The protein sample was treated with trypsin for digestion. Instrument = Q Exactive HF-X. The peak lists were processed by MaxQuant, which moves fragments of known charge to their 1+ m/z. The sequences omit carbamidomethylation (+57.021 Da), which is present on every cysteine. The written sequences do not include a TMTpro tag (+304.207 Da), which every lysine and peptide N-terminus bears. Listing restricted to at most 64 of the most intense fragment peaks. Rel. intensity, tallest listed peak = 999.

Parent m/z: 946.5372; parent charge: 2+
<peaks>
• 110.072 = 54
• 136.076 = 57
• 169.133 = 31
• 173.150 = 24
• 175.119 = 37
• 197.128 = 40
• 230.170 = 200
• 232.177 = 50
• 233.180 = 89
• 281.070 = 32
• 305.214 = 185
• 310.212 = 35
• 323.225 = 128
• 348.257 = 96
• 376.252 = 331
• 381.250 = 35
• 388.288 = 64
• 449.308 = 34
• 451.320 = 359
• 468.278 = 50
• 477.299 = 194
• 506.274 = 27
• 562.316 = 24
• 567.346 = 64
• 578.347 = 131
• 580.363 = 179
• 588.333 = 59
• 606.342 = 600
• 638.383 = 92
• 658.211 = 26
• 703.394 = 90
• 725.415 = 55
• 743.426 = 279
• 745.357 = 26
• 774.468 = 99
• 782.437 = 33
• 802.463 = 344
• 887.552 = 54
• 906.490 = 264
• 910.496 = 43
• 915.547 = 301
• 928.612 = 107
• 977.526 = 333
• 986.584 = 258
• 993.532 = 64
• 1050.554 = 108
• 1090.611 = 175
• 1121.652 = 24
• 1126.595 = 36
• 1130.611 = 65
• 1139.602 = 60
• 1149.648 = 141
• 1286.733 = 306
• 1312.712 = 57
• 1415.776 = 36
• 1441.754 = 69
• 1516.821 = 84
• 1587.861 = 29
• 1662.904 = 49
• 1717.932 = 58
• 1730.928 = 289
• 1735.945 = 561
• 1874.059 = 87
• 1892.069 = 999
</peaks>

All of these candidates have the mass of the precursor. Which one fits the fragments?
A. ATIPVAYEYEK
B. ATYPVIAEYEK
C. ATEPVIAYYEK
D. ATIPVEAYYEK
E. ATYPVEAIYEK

ATEPVIAYYEK (C). b and y ions with a match: 10 for A, 10 for B, 19 for C, 14 for D and 10 for E.

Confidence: high
Explained peaks: 136.076 [immonium Y], 169.133 [internal PV-CO], 197.128 [internal PV], 305.214 [tag ion], 310.212 [internal PVI], 348.257 [a_1], 376.252 [b_1], 381.250 [internal PVIA], 449.308 [a_2], 451.320 [y_1], 477.299 [b_2], 578.347 [a_3], 580.363 [y_2], 588.333 [b_3-H2O], 606.342 [b_3], 703.394 [b_4], 725.415 [y_3-H2O], 743.426 [y_3], 774.468 [a_5], 802.463 [b_5], 887.552 [a_6], 906.490 [y_4], 915.547 [b_6], 977.526 [y_5], 986.584 [b_7], 1090.611 [y_6], 1121.652 [a_8], 1149.648 [b_8], 1286.733 [y_8], 1312.712 [b_9], 1415.776 [y_9], 1441.754 [b_10], 1516.821 [y_10], 1892.069 [p]